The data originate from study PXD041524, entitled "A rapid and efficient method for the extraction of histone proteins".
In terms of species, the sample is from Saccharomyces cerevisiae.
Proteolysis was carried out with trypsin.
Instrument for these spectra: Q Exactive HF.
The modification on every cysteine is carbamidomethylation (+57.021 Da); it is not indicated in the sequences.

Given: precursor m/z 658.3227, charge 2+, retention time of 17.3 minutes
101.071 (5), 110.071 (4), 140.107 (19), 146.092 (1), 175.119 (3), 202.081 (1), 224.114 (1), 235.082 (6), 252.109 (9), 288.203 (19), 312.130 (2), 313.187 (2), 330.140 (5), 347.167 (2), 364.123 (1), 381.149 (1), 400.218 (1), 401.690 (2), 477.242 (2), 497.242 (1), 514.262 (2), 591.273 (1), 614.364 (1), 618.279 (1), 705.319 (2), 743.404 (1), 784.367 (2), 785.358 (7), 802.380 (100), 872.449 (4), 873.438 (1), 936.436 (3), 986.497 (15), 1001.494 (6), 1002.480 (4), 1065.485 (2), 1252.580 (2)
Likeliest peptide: NSQK[Propionyl]PNNSQSR, very likely
Modified residues: propionylation on K4 | Mass error: +2.4 ppm | Share of listed intensity explained: 63% | Backbone bonds with an ion: 7 of 10 | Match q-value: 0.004 | Residues whose order the peaks leave open: N1-S2, S8-S10
Assigned peaks:
mz,ion
101.07,imm Q
175.12,y1
202.08,b2
312.13,b3-18
313.19,int. QK[Propionyl]
330.14,b3
400.22,int. SQK[Propionyl]
401.69,y7(2+)
477.24,y4
497.24,b4-17
514.26,b4
591.27,y5
705.32,y6
784.37,y7-18
785.36,y7-17
802.38,y7
986.50,y8